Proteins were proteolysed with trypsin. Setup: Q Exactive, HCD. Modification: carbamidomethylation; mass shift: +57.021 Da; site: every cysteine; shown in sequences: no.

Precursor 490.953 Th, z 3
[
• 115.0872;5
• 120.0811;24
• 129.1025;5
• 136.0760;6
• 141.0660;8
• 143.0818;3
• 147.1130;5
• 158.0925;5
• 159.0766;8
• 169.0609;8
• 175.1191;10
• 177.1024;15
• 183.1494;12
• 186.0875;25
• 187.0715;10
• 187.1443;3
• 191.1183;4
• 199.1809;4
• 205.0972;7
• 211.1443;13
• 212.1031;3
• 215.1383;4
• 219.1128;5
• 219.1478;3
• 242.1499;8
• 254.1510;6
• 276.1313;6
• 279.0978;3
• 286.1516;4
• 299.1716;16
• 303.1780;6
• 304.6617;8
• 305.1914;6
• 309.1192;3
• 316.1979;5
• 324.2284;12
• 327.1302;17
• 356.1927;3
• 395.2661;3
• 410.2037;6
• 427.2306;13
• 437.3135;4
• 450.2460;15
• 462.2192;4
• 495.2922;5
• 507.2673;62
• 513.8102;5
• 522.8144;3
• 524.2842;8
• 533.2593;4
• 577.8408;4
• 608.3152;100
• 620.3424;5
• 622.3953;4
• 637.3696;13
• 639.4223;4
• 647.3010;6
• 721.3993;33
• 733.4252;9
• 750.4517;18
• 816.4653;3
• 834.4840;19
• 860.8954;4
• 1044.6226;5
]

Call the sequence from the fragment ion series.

Neutral precursor mass: 1469.837 Da, from m/z 490.953 at charge 3+.

y ladder, starting at 19.018 for water plus a proton, read from the C-terminus:
y1 175.1191: +156.1013 = R
y2 303.1780: +128.0589 = Q
y3 450.2460: +147.0680 = F
y4 507.2673: +57.0213 = G
y5 608.3152: +101.0479 = T
y6 721.3993: +113.0841 = L/I
y7 834.4840: +113.0847 = L/I
y9 1044.6226: +210.1386 = a mass that would fit L/I + P
From the end of the y ladder to the whole peptide (MH+): 426.22 = a gap, not read here

b series, reading in from the N-terminus, initial value a proton (1.007):
b2 186.0875: +185.0802 = a mass that would fit A + N, or G + Q
b3 299.1716: +113.0841 = L/I
b4 427.2306: +128.0590 = Q
b5 524.2842: +97.0536 = P
b6 637.3696: +113.0854 = L/I
b7 750.4517: +113.0821 = L/I

Reading, N- to C-terminus: [185.0802 Da]LQPLLLTGFQR (unresolved stretches are given as masses). I and L are not distinguished.

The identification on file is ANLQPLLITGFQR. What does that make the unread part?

185.0802 Da is AN, whose residues add up to 185.080.
Total: 1469.835 Da calculated, 1469.837 Da from the precursor.

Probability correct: 99%
Peak labels: 608.3152 is y5, 507.2673 is y4, 721.3993 is y6, 186.0875 is b2, 120.0811 is imm. F, 834.4840 is y7, 750.4517 is b7, 299.1716 is b3, 450.2460 is y3, 177.1024 is int GF-CO, 427.2306 is b4, 211.1443 is int PL, 637.3696 is b6, 324.2284 is int PLL, 183.1494 is int PL-CO, 175.1191 is y1, 733.4252 is b7-NH3, 159.0766 is int TG, 169.0609 is b2-NH3, 141.0660 is int TG-H2O, 242.1499 is int LQ, 304.6617 is y5(2+), 524.2842 is b5, 205.0972 is int GF, 303.1780 is y2, 410.2037 is b4-NH3, 620.3424 is b6-NH3, 158.0925 is a2, 1044.6226 is y9, 513.8102 is y9-H2O(2+), 577.8408 is y10-H2O(2+), 437.3135 is int PLLI, 286.1516 is y2-NH3, 215.1383 is int IT, 522.8144 is y9(2+), 187.1443 is int IT-CO, 356.1927 is int NLQ